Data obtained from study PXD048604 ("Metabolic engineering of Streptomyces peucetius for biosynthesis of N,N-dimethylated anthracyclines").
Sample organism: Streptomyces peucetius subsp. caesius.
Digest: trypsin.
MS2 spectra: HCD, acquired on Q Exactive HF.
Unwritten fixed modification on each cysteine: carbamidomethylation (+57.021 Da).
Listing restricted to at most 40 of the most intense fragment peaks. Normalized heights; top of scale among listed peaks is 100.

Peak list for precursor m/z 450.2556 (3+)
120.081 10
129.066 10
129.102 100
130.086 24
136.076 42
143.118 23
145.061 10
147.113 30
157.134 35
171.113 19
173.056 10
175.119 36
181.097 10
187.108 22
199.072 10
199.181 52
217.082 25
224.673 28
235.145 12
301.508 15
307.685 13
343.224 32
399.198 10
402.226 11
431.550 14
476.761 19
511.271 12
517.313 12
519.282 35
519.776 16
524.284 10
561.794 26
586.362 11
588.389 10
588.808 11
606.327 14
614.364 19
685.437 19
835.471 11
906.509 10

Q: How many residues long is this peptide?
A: Residues: 12.

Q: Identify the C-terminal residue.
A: Lysine (K).

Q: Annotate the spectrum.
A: 129.102: y1-H2O+ | 199.181: a2+ | 147.113: y1+ | 561.794: y10++ | 130.086: y1-NH3+ | 606.327: y5+ | 511.271: y9++ | 835.471: y7+ | 906.509: y8+

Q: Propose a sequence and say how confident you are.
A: IITDATKAEMKK (99%)

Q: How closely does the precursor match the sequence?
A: The calculated value is m/z 450.2550, and the resulting error is +1.3 ppm.